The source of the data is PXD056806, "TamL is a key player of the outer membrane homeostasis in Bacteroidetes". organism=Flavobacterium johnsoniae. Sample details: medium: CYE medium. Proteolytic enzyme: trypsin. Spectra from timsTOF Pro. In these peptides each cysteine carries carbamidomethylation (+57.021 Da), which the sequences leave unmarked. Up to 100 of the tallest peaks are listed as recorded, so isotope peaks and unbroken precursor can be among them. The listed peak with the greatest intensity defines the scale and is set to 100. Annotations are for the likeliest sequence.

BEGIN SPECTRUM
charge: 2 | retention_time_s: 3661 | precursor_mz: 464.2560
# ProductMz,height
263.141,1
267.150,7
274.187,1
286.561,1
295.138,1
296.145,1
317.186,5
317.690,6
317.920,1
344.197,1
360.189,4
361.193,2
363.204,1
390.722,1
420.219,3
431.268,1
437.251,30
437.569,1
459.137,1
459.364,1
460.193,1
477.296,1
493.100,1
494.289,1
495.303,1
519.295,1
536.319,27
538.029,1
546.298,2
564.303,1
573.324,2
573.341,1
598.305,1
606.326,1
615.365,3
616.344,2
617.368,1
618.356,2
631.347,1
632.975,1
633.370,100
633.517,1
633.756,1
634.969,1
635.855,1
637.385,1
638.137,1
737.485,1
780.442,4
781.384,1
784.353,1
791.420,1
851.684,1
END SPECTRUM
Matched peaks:
int. VY 263.141
a2 267.150
y2 274.187
y5++ 317.186
int. FPV 344.197
int. PVY 360.189
int. PVY iso1 361.193
y6++ 390.722
y3-NH3 420.219
y3 437.251
y4-NH3 519.295
y4 536.319
y5-NH3 616.344
y5 633.370
y6 780.442
Putative peptide: FFPVYVR
How sure: very strong, 99%
Elemental formula: C48H66N10O9
Calculated mass: 926.5014 Da
Precursor error: -4.3 ppm
Matched intensity: 83%
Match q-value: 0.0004
Precursor neutral mass: 926.497 Da
Residues whose order the peaks leave open: V6-R7